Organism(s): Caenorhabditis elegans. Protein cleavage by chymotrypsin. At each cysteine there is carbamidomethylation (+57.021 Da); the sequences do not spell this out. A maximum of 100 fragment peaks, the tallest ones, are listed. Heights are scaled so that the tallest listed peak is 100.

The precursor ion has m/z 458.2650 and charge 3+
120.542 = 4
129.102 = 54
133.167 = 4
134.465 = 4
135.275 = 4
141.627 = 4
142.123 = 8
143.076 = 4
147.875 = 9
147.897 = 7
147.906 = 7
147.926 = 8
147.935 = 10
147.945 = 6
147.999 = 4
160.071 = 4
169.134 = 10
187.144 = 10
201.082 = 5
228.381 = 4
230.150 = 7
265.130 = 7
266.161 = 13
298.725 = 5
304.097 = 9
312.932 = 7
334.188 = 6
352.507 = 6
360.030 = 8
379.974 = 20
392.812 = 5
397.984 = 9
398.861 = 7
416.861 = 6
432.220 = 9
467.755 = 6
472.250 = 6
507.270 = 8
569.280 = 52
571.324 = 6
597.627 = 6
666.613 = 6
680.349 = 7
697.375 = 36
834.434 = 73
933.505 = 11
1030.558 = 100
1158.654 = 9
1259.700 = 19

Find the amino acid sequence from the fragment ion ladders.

Neutral precursor mass: 1371.773 Da, from m/z 458.2650 at charge 3+.

y series, C-terminal residue first, counted from water plus a proton (19.018):
y? 432.220: +413.202 = an open gap
y? 569.280: +137.060 = H
y? 697.375: +128.095 = K
y? 834.434: +137.059 = H
y? 933.505: +99.071 = V
y? 1030.558: +97.053 = P
y? 1158.654: +128.096 = K
y? 1259.700: +101.046 = T
From the final y ion to the whole peptide (MH+): 113.08 = L/I

Reading, N- to C-terminus: LTKPVHKH[413.202 Da] (unresolved stretches are given as masses). Read L as L or I.

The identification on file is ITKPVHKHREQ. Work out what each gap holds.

The gap of 413.202 is REQ, calculated 413.202.
Peptide mass: 1371.774 Da (calculated).

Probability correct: 0.99
Fragment annotation:
187.144 → a2
230.150 → int(TK)
266.161 → int(HK)
334.188 → int(PVH)
432.220 → y3
507.270 → y8-NH3++
569.280 → y4
680.349 → y5-NH3
697.375 → y5
834.434 → y6
933.505 → y7
1030.558 → y8
1158.654 → y9
1259.700 → y10